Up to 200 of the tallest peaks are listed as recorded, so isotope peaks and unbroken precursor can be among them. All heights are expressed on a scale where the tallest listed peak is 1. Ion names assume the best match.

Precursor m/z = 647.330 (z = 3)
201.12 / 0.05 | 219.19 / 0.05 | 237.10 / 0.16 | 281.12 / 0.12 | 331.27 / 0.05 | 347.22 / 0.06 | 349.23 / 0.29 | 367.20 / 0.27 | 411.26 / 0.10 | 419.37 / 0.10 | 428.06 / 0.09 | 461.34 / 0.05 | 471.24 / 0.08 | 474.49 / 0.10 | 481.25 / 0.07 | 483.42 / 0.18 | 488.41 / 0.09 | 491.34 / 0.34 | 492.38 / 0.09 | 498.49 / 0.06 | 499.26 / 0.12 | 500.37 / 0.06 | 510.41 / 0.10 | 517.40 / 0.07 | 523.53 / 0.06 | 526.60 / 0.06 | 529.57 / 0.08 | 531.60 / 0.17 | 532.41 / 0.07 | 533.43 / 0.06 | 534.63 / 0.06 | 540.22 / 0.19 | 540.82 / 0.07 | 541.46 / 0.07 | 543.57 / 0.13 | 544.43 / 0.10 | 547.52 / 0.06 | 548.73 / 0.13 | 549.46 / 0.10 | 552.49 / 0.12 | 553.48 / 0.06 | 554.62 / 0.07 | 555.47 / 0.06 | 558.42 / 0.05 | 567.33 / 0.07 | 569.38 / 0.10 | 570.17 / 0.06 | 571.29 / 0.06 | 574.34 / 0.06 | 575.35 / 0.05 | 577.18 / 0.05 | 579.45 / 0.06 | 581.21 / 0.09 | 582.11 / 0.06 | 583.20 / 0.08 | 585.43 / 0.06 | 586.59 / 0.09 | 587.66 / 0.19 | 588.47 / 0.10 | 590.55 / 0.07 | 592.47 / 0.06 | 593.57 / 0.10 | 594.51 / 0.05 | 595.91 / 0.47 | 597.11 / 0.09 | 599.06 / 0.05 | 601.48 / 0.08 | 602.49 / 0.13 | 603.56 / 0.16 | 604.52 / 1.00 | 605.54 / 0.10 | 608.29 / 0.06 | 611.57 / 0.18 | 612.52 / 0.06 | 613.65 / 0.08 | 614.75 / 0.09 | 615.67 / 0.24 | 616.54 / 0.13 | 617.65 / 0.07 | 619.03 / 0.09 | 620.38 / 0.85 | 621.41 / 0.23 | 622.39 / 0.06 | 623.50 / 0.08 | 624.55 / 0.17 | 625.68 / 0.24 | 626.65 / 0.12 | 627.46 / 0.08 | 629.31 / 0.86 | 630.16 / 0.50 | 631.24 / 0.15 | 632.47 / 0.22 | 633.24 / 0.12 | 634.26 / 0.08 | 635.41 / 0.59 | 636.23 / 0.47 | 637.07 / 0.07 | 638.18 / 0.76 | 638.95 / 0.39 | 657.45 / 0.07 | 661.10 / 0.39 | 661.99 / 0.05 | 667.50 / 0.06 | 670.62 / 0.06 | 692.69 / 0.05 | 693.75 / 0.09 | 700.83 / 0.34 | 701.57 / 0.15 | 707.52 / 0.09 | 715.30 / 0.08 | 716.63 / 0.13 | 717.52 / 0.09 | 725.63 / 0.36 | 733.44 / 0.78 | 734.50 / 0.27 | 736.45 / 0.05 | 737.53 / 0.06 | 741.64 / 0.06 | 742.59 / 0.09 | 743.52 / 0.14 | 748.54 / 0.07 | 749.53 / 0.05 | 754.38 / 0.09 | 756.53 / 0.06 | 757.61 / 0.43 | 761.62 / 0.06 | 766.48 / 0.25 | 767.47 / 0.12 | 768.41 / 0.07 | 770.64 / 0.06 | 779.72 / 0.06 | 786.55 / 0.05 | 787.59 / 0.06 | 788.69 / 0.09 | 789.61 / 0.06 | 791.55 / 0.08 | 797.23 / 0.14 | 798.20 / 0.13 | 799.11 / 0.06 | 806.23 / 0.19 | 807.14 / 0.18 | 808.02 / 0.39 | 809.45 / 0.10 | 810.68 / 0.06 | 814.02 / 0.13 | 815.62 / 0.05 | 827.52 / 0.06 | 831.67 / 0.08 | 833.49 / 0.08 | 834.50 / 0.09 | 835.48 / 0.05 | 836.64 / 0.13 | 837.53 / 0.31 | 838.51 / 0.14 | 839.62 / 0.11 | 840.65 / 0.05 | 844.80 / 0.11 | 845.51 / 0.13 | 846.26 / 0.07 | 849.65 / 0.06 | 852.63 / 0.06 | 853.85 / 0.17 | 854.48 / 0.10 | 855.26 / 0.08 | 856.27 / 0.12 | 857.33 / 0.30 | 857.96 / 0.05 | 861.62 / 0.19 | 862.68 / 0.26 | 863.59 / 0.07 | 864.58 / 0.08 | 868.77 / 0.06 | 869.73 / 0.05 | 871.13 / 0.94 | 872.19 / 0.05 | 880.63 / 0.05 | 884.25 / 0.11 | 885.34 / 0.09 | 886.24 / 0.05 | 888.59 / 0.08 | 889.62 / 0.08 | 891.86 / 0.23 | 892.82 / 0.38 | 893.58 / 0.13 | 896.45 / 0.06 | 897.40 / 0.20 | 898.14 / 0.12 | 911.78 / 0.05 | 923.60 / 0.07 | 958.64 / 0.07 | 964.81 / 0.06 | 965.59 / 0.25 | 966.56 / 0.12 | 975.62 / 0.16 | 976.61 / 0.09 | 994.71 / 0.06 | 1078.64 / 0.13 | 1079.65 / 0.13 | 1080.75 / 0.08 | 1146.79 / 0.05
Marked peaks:
347.22: y3
419.37: b8++
483.42: b9++
488.41: y9++
491.34: y5
492.38: y5 isotope
552.49: y10++
604.52: b11++
620.38: y6
621.41: y6 isotope
661.10: b12++
725.63: b13++
733.44: y7
734.50: y7 isotope
766.48: b7
767.47: b7 isotope
806.23: y15++
837.53: b8
838.51: b8 isotope
861.62: y8
862.68: y16++
965.59: b9
966.56: b9 isotope
975.62: y9
976.61: y9 isotope
ID: TDIAHEVAQNQLEGSLSK (prob. 99%)
Chemical formula: C81H134N24O31
Calculated mass: 1938.9647 Da
Source protein: tRNA modification GTPase MnmE (mnmE, Q181S7)
Neutral mass: 1938.968 Da
Order not fixed by the main ion series: T1-D2, A4-V7, G14-S15, L16-K18

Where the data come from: This one is from Clostridioides difficile 630. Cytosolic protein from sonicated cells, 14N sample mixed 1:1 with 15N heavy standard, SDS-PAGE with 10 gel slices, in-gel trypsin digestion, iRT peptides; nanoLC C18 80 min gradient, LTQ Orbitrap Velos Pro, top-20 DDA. Experimental condition: strain: 630Δerm; material: cells; extract: cytosolic protein fraction; medium: brain heart infusion (BHI) complex medium; time: late exponential phase; internal standard: 15N-labelled cells grown on 15N-CDCM. Enzyme used for proteolysis: trypsin. Fragmentation was carried out by CID, with LTQ Orbitrap Velos as the instrument. Low-resolution MS/MS; allow 0.5 m/z on fragment masses.